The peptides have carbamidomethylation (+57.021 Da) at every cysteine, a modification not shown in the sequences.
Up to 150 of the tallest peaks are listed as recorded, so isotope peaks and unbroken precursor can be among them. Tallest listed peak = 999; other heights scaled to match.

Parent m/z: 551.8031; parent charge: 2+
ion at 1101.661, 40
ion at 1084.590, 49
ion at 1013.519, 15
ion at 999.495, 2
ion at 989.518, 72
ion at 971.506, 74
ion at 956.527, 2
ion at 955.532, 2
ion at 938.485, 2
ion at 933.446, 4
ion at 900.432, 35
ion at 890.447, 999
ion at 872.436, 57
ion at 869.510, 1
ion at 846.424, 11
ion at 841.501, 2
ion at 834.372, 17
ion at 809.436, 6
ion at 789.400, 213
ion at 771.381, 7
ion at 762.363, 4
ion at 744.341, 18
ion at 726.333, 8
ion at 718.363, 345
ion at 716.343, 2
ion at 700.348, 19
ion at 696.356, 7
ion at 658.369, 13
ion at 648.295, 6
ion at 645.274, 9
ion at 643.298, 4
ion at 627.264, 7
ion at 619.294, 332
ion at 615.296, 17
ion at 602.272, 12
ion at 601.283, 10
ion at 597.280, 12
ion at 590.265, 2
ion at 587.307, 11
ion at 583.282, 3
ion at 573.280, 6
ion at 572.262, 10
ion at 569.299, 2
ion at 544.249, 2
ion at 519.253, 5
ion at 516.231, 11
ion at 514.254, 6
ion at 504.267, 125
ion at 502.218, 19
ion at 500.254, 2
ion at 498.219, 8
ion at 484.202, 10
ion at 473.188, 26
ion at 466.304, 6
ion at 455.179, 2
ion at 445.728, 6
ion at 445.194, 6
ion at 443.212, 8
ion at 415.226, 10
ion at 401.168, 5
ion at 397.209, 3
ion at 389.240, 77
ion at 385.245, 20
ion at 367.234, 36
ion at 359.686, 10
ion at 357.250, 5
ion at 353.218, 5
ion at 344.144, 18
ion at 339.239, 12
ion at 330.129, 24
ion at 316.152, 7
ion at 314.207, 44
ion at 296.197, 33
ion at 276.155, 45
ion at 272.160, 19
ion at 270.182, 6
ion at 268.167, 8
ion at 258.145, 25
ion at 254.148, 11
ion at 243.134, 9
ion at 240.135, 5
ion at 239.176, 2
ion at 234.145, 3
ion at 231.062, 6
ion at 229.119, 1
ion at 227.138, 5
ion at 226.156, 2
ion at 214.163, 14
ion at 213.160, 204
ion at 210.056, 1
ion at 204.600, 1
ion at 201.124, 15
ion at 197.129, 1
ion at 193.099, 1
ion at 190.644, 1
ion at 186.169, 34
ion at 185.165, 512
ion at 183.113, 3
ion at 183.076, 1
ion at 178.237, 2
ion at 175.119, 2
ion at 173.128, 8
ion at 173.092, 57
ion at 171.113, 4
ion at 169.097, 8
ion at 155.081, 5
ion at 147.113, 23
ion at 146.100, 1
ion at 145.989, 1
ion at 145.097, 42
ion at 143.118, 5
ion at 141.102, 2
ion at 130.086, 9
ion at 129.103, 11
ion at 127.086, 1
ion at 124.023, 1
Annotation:
m/z 129.103: y1-H2O
m/z 130.086: y1-NH3
m/z 143.118: internal-AV-CO
m/z 145.097: internal-TA-CO
m/z 146.100: internal-TA-CO 13C
m/z 147.113: y1
m/z 155.081: internal-TA-H2O
m/z 171.113: internal-AV
m/z 173.092: internal-TA
m/z 173.128: internal-VT-CO
m/z 183.113: internal-VT-H2O
m/z 185.165: a2
m/z 186.169: a2 13C
m/z 201.124: internal-VT
m/z 213.160: b2
m/z 214.163: b2 13C
m/z 229.119: internal-DI
m/z 231.062: internal-N[+0.9840]D
m/z 243.134: internal-IE
m/z 254.148: internal-VTA-H2O
m/z 258.145: y2-H2O
m/z 272.160: internal-VTA
m/z 276.155: y2
m/z 296.197: b3-H2O
m/z 314.207: b3
m/z 330.129: internal-VN[+0.9840]D
m/z 344.144: internal-N[+0.9840]DI
m/z 357.250: a4
m/z 359.686: y6^2
m/z 367.234: b4-H2O
m/z 385.245: b4
m/z 389.240: y3
m/z 401.168: internal-AVN[+0.9840]D
m/z 443.212: internal-VN[+0.9840]DI
m/z 445.728: y8^2
m/z 466.304: b5-H2O
m/z 473.188: internal-N[+0.9840]DIE
m/z 504.267: y4
m/z 601.283: y5-H2O
m/z 602.272: y5-NH3
m/z 619.294: y5
m/z 696.356: b7-H2O
m/z 700.348: y6-H2O
m/z 718.363: y6
m/z 789.400: y7
m/z 809.436: b8-H2O
m/z 872.436: y8-H2O
m/z 890.447: y8
m/z 938.485: b9-H2O
m/z 971.506: y9-H2O
m/z 989.518: y9
Interpretation: LVTAVN[+0.9840]DIEK
Conf.: very high
Mods: deamidation on N6 | Chemical formula: C48H83N11O18 | Calculated monoisotopic mass: 1101.5918 Da | Precursor error: -0.1 ppm | Explained intensity: 88% | Bond coverage: 9 of 9 | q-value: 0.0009 | Residues the ladder does not order: none

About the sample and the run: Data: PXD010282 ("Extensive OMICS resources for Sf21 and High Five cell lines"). Species in the dataset: Spodoptera frugiperda and Trichoplusia ni. The sample: strain: High Five; material: cells; extract: tryptic peptides, high pH reversed-phase prefractionated; method: MaxQuant Andromeda peak list, HCD FTMS. Digestion of the proteins employed trypsin. Processing: isotope clusters collapsed and converted to charge 1; other peaks left as measured.